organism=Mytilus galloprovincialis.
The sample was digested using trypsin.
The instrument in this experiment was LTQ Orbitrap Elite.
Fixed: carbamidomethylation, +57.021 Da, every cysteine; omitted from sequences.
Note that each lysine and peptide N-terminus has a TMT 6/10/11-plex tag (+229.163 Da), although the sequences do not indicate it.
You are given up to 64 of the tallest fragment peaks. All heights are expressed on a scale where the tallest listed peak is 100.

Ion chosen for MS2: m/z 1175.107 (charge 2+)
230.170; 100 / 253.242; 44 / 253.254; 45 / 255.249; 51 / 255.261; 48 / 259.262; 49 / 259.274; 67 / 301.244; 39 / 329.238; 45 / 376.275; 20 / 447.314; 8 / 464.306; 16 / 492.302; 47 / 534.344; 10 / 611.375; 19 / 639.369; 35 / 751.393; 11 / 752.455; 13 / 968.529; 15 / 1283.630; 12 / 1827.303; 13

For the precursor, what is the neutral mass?
In daltons, 2348.199, from (m/z − 1.00728) × 2.

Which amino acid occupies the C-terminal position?
Residue: lysine (K).

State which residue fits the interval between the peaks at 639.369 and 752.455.
Spacing 113.086 -> leucine or isoleucine (L/I), residue mass 113.084.

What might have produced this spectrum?
VYFITDEGELTTGCSAK
Chance of being right: 0.99

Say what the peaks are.
376.28 = y1 | 447.31 = y2 | 534.34 = y3 | 751.39 = y5 | 329.24 = b1 | 492.30 = b2 | 639.37 = b3 | 752.46 = b4 | 968.53 = b6 | 1283.63 = b9 | 301.24 = a1 | 464.31 = a2 | 611.38 = a3 | 230.17 = tag ion